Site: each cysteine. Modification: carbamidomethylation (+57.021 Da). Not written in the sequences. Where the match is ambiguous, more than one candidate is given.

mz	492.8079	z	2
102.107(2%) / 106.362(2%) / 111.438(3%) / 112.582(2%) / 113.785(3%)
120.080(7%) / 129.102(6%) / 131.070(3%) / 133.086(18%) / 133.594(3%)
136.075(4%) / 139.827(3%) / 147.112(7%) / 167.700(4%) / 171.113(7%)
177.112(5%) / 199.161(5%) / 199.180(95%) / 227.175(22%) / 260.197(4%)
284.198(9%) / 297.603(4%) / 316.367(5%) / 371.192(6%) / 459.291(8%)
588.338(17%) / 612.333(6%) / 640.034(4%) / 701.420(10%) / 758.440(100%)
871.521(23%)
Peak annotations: y7 758.440 | a2 199.180 | y8 871.521 | b2 227.175 | y5 588.338 | y6 701.420 | b3 284.198 | y4 459.291 | y1 147.112 | int(LG) 171.113 | int(GLEA) 371.192 | y1-H2O 129.102 | y2 260.197
Assignment: ILGLEAQLK, confident
Mods: none | Molecular formula: C45H81N11O13 | Theoretical neutral mass: 983.6015 Da | Precursor error: -0.3 ppm | Intensity explained: 79% | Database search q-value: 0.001 | Residues whose order the peaks leave open: A6-Q7

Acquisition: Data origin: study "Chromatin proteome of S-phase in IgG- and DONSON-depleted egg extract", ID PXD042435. Source species: Xenopus laevis. Sample conditions: material: egg extract replicating chromatin; fraction: band 04. The protease used was trypsin. The mass spectrometer used for acquisition was Orbitrap Fusion Lumos.